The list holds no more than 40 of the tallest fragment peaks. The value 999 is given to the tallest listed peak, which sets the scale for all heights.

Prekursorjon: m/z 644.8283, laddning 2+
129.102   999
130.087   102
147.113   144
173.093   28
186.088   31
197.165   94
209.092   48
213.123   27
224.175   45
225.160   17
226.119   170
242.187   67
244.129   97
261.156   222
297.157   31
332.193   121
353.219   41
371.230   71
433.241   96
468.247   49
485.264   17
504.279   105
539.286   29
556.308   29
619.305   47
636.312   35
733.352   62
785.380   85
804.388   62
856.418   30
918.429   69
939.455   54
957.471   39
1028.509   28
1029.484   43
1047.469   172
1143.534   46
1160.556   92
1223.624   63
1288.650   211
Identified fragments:
y1-H2O	129.102
y1-NH3	130.087
y1	147.113
internal-AT	173.093
internal-NA	186.088
b2-H2O	224.175
b2-NH3	225.160
b2	242.187
y2-NH3	244.129
y2	261.156
y3	332.193
b3-H2O	353.219
b3	371.230
y4	433.241
b4-NH3	468.247
y5	504.279
b5-NH3	539.286
b5	556.308
y6	619.305
p-NH3(2+)	636.312
y7	733.352
b7	785.380
y8	804.388
b8	856.418
y9	918.429
b9-H2O	939.455
b9	957.471
b10	1028.509
y10	1047.469
y11-NH3	1143.534
y11	1160.556
p	1288.650
Proposed sequence: KLENANDATANK (99%)
Modified residues: none | Elemental formula: C52H89N17O21 | Theoretical neutral mass: 1287.6419 Da | Backbone bonds with an ion: 11 of 11 | Precursor neutral mass: 1287.642 Da | Stretches of unproven order: none

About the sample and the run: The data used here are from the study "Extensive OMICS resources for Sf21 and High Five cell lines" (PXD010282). Species listed for the study: Spodoptera frugiperda and Trichoplusia ni. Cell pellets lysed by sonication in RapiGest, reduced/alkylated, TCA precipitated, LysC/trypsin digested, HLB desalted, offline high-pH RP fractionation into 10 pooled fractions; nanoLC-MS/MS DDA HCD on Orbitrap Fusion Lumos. Conditions of this sample: strain: Sf21; material: cells; extract: tryptic peptides, high pH reversed-phase prefractionated; method: MaxQuant Andromeda peak list, HCD FTMS. The peptides come from proteins digested with trypsin. Multiply charged fragments may be listed at their singly charged m/z, since the data were charge-deconvoluted.